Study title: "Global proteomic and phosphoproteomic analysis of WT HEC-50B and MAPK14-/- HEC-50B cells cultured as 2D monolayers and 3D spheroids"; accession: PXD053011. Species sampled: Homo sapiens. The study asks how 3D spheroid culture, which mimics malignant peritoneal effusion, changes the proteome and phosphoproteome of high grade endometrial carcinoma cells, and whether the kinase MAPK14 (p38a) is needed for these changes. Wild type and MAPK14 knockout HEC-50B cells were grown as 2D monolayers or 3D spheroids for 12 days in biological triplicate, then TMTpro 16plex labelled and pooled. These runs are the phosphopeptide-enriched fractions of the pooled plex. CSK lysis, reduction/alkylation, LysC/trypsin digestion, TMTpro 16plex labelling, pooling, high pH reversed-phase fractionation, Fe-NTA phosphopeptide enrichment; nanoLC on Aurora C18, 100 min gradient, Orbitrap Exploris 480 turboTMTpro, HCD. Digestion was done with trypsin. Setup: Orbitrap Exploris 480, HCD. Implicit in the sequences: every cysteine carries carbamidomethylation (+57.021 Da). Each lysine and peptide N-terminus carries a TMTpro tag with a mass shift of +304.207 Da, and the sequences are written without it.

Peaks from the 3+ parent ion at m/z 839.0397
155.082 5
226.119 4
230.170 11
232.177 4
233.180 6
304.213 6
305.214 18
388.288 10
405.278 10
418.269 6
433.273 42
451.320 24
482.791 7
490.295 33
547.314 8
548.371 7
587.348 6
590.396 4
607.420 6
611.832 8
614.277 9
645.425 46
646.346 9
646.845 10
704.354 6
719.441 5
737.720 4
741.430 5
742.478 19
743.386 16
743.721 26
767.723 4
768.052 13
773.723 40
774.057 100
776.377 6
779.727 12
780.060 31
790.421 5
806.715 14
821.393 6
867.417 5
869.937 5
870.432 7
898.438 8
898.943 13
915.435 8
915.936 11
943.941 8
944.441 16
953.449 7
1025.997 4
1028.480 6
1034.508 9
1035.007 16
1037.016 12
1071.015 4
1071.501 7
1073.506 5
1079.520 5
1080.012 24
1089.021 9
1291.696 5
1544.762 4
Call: QGPPCS[Phospho]DS[Phospho]EEEVERK [firm, 99%]
Chemical formula: C85[13C]14H163N23[15N]4O42P2S | Monoisotopic mass: 2514.0996 Da | Precursor mass error: -0.9 ppm | Matched intensity: 26% | Bonds covered: 9 of 14 | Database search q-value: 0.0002 | Precursor neutral mass: 2514.097 Da
Fragment matches: {"451.32": "y1+ +K", "607.42": "y2+ +R", "304.21": "y2++", "418.27": "y4++ +VE", "482.79": "y5++ +E", "547.31": "y6++ +E", "611.83": "y7++ +E", "433.27": "b1+ +Q", "490.30": "b2+ +G", "587.35": "b3+ +P", "590.40": "y2-NH3+", "719.44": "y3-NH3+", "646.35": "y8-H3PO4++", "1028.48": "b7-H3PO4+", "405.28": "a1+", "305.21": "intact tag", "646.85": "y8-H3PO4++ M+1"}